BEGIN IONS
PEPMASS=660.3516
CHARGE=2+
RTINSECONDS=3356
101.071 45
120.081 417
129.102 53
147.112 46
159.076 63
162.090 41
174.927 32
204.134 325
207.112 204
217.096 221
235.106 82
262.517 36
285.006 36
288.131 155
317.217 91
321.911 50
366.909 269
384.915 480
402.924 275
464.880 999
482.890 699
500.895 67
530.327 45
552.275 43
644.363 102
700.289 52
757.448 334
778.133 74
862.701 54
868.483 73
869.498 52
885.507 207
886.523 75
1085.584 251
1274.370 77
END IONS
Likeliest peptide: FSAEQLNNVLGK (99%)
Mods: none
Chemical formula: C58H94N16O19
Calculated mass: 1318.6881 Da
Backbone bonds with an ion: 8 of 11
Precursor neutral mass: 1318.689 Da
Annotation: Imm-Q 101.071, Imm-F 120.081, y1-H2O 129.102, y1 147.112, int. SA 159.076, y2 204.134, a2 207.112, b2-H2O 217.096, b2 235.106, b3-H2O 288.131, y3 317.217, y5 530.327, y6 644.363, y7 757.448, y8-NH3 868.483, y8 885.507, y10 1085.584

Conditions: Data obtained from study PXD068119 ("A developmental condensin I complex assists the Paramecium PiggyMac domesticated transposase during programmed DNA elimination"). Material from Paramecium tetraurelia was analysed. The study asks how the Paramecium PiggyMac (Pgm) domesticated transposase and its PgmL partners are targeted during programmed DNA elimination. Proximity labelling proteomes of Pgm and PgmL4a revealed condensin I subunits, and immunoprecipitations of a developmental condensin tested its physical links to the cleavage machinery. The protein sample was treated with trypsin for digestion. Data acquired on timsTOF Pro 2.